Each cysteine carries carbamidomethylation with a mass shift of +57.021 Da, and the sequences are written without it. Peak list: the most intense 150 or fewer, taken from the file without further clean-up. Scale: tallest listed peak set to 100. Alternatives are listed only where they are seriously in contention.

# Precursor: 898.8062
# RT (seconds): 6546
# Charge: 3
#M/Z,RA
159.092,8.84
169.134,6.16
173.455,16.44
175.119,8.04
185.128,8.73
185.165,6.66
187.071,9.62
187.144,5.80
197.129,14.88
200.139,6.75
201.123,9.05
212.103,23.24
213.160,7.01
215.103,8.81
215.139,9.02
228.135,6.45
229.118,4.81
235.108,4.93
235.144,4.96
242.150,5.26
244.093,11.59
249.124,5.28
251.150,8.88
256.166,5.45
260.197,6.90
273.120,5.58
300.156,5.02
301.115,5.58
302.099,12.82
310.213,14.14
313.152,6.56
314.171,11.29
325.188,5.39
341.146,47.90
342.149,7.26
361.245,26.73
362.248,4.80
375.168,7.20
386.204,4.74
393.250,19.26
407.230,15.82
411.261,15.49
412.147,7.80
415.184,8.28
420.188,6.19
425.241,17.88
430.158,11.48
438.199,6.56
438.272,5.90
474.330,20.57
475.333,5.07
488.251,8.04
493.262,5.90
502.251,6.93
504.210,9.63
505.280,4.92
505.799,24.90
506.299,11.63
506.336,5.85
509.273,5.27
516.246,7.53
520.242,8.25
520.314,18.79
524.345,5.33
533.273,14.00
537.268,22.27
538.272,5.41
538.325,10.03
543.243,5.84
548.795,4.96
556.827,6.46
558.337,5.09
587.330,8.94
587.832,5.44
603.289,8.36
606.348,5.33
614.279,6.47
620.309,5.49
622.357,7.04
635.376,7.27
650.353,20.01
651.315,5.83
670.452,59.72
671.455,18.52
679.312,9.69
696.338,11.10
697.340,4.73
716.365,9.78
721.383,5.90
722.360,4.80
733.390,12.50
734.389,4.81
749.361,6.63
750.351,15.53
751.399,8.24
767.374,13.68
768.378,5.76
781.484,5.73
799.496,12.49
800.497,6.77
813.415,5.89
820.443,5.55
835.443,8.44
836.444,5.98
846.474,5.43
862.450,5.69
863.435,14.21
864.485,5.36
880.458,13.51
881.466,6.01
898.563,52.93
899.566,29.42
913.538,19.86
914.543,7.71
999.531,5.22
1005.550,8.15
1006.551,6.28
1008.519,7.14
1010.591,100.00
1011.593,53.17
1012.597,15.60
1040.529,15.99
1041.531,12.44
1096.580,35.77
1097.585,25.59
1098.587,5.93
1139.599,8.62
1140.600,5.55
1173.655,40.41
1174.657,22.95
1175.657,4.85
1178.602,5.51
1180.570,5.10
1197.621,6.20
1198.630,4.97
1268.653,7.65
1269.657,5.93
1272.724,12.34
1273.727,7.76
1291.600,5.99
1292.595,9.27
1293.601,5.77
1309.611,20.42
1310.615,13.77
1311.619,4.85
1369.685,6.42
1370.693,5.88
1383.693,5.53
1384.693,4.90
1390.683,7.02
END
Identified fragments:
260.197: y2 +IK
361.245: y3 +T
474.330: y4 +I
670.452: y6 +PV
799.496: y7 +E
913.538: y8 +N
1010.591: y9 +P
505.799: y9^2
1173.655: y10 +Y
587.330: y10^2
1272.724: y11 +V
249.124: b2 +FT
420.188: b4 +GN
533.273: b5 +L
696.338: b6 +Y
767.374: b7 +A
880.458: b8 +I
1008.519: b9 +Q
1180.570: b11 +DG
1309.611: b12 +E
781.484: y7-H2O
835.443: y15-NH3^2
516.246: b5-NH3
679.312: b6-NH3
749.361: b7-H2O
750.351: b7-NH3
862.450: b8-H2O
863.435: b8-NH3
1291.600: b12-H2O
505.280: a5
169.134: internal PV-CO
185.128: internal AI
185.165: internal IV-CO
187.071: internal GE
187.144: internal IT-CO
197.129: internal PV
200.139: internal NL-CO
212.103: internal PN
213.160: internal IV
215.139: internal IT
228.135: internal NL
235.108: internal YA
242.150: internal IQ
244.093: internal QD
273.120: internal TGN
300.156: internal GEI
301.115: internal QDG
302.099: internal DGE
310.213: internal PVI
341.146: internal PNE
375.168: internal YPN
386.204: internal TGNL
411.261: internal PVIT
415.184: internal DGEI
430.158: internal QDGE
438.199: internal PNEP
504.210: internal YPNE
524.345: internal PVITI
537.268: internal PNEPV
650.353: internal PNEPVI
342.149: internal PNE M+1
362.248: y3 M+1
475.333: y4 M+1
506.299: y9^2 M+1
538.272: internal PNEPV M+1
587.832: y10^2 M+1
671.455: y6 M+1
697.340: b6 M+1
768.378: b7 M+1
800.497: y7 M+1
881.466: b8 M+1
914.543: y8 M+1
1011.593: y9 M+1
1012.597: y9 M+2
1174.657: y10 M+1
1175.657: y10 M+2
1273.727: y11 M+1
1292.595: b12-H2O M+1
1293.601: b12-H2O M+2
1310.615: b12 M+1
1311.619: b12 M+2
Shortlist:
#1 FTGNLYAIQDGEIVYPNEPVITIK [99%]
Molecular formula: C125H192N28O38
Calculated monoisotopic mass: 2693.3952 Da
Explained intensity: 62%
Organism: Fusobacterium nucleatum
Precursor neutral mass: 2693.397 Da
Order not fixed by the main ion series: F1-T2, G3-N4, D10-G11, P19-V20, I23-K24

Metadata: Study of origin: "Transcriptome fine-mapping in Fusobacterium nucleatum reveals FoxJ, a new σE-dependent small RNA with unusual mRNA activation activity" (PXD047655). Sampled organism(s): Fusobacterium nucleatum subsp. nucleatum ATCC 23726. The sample: strain: ATCC 23726; material: cells; genome: NZ_CP028109.1. The protease here was trypsin. The mass spectrometer used was Orbitrap Fusion, with HCD as the fragmentation method.